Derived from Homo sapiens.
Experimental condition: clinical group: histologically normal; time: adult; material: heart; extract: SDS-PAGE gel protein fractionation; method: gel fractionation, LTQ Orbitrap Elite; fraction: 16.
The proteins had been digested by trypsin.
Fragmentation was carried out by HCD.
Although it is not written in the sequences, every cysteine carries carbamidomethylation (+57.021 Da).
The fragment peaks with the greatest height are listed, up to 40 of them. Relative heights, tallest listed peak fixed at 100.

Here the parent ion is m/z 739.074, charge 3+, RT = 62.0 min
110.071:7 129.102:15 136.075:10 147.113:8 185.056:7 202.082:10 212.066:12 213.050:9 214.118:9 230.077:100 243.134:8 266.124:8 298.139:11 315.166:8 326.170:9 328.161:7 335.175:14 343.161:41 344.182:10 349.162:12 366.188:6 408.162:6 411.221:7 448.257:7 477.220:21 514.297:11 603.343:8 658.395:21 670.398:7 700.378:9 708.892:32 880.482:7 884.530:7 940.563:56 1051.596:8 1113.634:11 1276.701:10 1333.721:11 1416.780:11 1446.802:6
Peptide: DNLLKTIPNHQPGKPLLGMK isolated at M+1
How sure: highly likely
Chemical formula: C99H168N28O27S
Share of listed intensity explained: 72%
Bond coverage: 9 of 19
Protein match: Ubiquinone biosynthesis O-methyltransferase, mitochondrial (COQ3, Q9NZJ6)
Location: 130-149
Protein's organism: Homo sapiens
Observed mass: 2214.200 Da (M+1 peak)
Stretches of unproven order: D1-N2, L4-I7, P8-N9, H10-Q11, P12-K14, P15-L16, G18-M19
Explained peaks: 110.071 -> imm(H); 129.102 -> y1-18; 147.113 -> y1; 202.082 -> a2; 212.066 -> b2-18; 213.050 -> b2-17; 230.077 -> b2; 266.124 -> int HQ; 315.166 -> a3; 335.175 -> y3; 343.161 -> b3; 349.162 -> int PNH; 448.257 -> y4; 477.220 -> int PNHQ; 603.343 -> y11(2+); 658.395 -> y6; 700.378 -> y13-17(2+); 708.892 -> y13(2+); 940.563 -> y9; 1051.596 -> y10-17; 1416.780 -> y13